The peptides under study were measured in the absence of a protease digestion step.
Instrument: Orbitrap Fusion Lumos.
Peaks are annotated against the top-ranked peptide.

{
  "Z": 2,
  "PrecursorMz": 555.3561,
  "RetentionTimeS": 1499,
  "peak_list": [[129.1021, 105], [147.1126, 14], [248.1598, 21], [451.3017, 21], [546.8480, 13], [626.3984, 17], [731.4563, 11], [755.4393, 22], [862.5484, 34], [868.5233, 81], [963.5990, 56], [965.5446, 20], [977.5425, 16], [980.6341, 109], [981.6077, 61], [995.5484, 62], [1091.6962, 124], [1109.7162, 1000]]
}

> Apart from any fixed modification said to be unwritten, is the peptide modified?
Negative.

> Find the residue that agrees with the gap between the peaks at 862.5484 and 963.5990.
The step is 101.0506; threonine (T) has residue mass 101.0477 and matches it.

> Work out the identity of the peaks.
129.10	y1-H2O
868.52	y7
981.61	y8
963.60	b8
862.55	b7
755.44	y6
248.16	y2
626.40	y5
147.11	y1
731.46	b6-H2O

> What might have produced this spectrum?
1) KLLEKHITK (0.99)

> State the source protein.
Inositol 1,4,5-trisphosphate-gated calcium channel ITPR3 (ITPR3, Q14573), residues 604 to 612.

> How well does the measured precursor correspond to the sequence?
From the calculated m/z, 555.3557, an error of +0.7 ppm follows.

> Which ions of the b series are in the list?
b7 and b8.

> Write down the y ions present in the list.
y1, y2, y5, y6, y7 and y8.